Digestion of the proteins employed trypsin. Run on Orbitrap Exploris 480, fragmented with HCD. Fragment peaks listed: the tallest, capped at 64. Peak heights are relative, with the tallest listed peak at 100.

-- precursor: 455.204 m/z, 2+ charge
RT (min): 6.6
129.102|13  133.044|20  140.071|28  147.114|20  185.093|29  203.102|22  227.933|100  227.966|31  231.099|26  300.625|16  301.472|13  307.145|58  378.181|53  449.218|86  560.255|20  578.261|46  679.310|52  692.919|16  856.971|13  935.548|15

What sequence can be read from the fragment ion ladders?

The 2+ precursor at m/z 455.204 corresponds to a neutral mass of 908.393 Da.

Start at 19.018 (water plus a proton) and follow the y series from the C-terminus:
y1 147.114: +128.096 = K
y2 307.145: +160.031 = C(+57.02)
y3 378.181: +71.036 = A
y4 449.218: +71.037 = A
y5 578.261: +129.043 = E
y6 679.310: +101.049 = T
Final y -> MH+: 230.09 = a gap (could be E + T, or M + V, in either order)

What the steps support is [gap 230.09]TEAAC[+57.0215]K; they leave the rest open.

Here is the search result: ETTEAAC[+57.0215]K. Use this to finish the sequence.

230.09: ET, 230.090 by calculation
Its calculated mass is 908.391 Da, and the precursor gives 908.393.

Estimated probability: 0.99
Assignments:
129.10,y(1)-18
133.04,immonium C(cam)
147.11,y(1)
203.10,a(2)
231.10,b(2)
307.15,y(2)
378.18,y(3)
449.22,y(4)
560.26,y(5)-18
578.26,y(5)
679.31,y(6)